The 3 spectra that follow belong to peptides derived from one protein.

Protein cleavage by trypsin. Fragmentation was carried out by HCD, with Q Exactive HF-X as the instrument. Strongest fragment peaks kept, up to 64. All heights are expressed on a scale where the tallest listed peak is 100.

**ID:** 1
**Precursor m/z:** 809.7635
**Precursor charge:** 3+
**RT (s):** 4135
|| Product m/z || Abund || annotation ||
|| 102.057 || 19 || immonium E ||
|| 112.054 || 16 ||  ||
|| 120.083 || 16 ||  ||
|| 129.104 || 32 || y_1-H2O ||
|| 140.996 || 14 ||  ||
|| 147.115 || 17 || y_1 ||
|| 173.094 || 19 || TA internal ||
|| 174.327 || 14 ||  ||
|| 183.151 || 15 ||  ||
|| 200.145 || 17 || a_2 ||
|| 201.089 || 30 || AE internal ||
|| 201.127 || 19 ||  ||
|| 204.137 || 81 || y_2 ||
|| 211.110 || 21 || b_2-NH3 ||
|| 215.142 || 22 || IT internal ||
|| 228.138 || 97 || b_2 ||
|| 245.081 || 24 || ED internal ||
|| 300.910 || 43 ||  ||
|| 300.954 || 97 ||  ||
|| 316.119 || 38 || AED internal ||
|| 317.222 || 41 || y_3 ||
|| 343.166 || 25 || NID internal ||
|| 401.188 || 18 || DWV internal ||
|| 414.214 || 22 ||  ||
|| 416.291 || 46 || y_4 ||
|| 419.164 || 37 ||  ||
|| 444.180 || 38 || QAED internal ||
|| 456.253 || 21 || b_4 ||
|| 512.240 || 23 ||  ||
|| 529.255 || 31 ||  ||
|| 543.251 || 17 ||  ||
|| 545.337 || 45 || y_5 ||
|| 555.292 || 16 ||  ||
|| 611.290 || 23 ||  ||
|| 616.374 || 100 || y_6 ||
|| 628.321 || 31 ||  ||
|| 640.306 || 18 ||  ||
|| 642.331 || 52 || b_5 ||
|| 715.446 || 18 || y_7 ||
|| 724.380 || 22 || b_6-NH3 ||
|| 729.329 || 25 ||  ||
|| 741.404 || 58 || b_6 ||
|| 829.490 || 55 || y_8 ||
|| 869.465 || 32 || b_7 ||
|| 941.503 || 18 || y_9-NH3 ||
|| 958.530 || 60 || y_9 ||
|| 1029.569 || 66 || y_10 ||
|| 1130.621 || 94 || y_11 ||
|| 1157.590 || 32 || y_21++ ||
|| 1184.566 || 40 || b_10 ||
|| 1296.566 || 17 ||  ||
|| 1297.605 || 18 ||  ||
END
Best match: INIDWVQAEDITAENVAEVLGK (almost certain, 99%)

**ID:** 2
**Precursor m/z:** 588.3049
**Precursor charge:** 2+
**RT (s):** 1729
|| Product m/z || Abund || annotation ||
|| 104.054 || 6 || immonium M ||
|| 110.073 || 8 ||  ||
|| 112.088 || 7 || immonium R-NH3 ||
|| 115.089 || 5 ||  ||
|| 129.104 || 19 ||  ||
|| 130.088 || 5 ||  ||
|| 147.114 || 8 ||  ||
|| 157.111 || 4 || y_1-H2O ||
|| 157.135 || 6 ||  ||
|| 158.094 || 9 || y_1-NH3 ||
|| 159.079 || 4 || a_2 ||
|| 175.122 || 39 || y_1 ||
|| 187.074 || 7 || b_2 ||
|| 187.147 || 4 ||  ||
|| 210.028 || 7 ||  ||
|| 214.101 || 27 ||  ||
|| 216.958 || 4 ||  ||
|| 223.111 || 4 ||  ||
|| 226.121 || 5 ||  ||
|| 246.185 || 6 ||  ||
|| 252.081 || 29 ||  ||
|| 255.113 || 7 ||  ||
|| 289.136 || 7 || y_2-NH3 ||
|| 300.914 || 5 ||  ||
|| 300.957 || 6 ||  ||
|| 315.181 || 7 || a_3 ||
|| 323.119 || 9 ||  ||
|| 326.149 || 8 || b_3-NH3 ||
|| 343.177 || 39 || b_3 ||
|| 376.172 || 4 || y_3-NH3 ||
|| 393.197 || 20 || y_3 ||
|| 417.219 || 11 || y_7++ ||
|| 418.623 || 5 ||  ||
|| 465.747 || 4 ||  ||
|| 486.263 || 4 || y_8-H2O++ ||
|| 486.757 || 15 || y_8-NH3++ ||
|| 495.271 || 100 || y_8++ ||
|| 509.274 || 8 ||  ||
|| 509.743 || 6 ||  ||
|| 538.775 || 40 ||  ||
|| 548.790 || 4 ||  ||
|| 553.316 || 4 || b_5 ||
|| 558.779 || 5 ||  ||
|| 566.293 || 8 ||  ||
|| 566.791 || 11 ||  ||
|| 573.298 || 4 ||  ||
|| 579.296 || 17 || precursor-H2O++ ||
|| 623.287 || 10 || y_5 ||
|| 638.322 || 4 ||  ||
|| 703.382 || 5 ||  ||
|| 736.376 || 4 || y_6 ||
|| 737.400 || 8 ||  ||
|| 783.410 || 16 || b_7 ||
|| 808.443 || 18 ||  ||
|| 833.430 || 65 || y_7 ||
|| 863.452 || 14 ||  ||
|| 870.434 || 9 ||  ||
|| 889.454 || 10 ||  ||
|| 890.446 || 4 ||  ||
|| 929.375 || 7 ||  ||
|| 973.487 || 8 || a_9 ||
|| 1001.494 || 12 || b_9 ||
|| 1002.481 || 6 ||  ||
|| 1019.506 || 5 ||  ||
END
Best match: ADRPITESMR (almost certain, 99%)

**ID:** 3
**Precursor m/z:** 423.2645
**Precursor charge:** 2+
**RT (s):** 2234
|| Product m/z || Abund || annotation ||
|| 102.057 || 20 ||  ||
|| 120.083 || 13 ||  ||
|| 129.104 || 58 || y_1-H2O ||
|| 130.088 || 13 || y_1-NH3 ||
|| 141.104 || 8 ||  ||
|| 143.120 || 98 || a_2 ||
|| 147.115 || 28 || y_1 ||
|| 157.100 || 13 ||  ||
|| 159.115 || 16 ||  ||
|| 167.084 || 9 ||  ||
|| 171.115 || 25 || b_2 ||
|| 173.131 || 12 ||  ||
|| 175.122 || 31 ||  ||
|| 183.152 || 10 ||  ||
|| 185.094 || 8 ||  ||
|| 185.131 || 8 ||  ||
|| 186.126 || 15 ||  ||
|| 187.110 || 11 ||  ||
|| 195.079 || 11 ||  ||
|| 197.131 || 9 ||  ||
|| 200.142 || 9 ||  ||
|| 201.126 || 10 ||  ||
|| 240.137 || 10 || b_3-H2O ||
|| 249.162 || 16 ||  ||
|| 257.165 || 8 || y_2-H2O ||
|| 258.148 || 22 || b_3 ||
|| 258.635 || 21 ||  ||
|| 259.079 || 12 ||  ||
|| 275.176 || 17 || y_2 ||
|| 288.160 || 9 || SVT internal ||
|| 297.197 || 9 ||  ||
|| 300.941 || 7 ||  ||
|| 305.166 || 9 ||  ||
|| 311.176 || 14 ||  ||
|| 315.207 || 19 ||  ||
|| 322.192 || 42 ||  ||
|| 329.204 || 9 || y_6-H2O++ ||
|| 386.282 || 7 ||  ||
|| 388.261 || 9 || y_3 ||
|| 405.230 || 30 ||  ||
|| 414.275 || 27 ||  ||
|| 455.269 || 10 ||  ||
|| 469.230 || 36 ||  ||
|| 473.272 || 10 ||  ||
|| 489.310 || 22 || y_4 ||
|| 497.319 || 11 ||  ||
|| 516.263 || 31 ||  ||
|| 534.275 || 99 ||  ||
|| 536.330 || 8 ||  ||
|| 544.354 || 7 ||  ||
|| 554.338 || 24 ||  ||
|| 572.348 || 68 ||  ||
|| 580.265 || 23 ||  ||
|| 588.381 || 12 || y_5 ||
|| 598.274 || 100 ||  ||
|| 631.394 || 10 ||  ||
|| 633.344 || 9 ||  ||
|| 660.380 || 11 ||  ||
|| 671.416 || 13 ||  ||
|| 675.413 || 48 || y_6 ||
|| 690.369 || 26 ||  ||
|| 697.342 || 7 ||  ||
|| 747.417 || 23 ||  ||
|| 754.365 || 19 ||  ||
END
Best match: GLSVTIQK (almost certain, 99%)
Likely interfering peptide: KSVVTGVEM[Oxidation]FR/3 at m/z 423.57, with y_1 175.122, b_3 315.207, y_2 322.192, b_4 414.275, y_3 469.230, b_6 572.348, y_4 598.274, b_7 671.416, y_5 697.342, y_6 754.365

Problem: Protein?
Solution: CTP synthase (pyrG, A0A1D2JY35, Brochothrix thermosphacta).

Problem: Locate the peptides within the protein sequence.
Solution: GLSVTIQK (32-39), ADRPITESMR (213-222), INIDWVQAEDITAENVAEVLGK (324-345).

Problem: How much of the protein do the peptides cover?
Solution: covered=40; length=533 residues; coverage=8%